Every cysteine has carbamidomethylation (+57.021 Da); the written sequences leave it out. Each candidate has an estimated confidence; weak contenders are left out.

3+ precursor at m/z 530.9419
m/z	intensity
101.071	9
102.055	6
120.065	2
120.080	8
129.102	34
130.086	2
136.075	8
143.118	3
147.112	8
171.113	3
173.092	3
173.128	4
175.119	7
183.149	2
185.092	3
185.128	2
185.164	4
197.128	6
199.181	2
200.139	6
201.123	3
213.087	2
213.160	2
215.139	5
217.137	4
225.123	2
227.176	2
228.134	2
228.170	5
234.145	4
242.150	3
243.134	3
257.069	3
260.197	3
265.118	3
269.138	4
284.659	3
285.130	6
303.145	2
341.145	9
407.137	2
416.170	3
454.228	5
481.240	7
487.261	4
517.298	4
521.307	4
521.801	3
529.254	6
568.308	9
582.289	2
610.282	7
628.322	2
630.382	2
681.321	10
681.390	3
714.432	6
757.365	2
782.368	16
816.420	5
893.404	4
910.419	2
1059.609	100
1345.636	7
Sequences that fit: {"KVPDQLQTAEGW(kyn)SK": "85%", "none of these": "15%"}
Mods: oxidation to kynurenine on W12; Theoretical neutral mass: 1589.8049 Da; Precursor error: -0.7 ppm; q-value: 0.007; Order taken from the database: K1-V2, P3-Q5, G11-W12
Ion assignments: 129.10 is y1-H2O | 782.37 is y7 | 681.32 is y6 | 101.07 is imm. Q | 568.31 is b5 | 341.15 is int. PDQ | 147.11 is y1 | 481.24 is y4 | 610.28 is y5 | 1345.64 is y12-H2O | 102.06 is imm. E | 454.23 is int. PDQL | 228.17 is b2 | 893.40 is y8-NH3 | 234.15 is y2 | 284.66 is b5^2 | 681.39 is b6 | 130.09 is y1-NH3 | 910.42 is y8 | 582.29 is int. PDQLQ

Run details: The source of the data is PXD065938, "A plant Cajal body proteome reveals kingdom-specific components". Taxon: Nicotiana benthamiana. Sample conditions: material: leaf nuclear fractions and isolated Cajal bodies; extract: fluorescence-activated sorted nuclei and particles, crosslink reversed; method: label-free, Orbitrap Exploris 480, top20 HCD; pooled peak list. Proteins were subjected to digestion with trypsin. Fragment peaks have been charge-reduced to 1+ wherever their charge could be determined.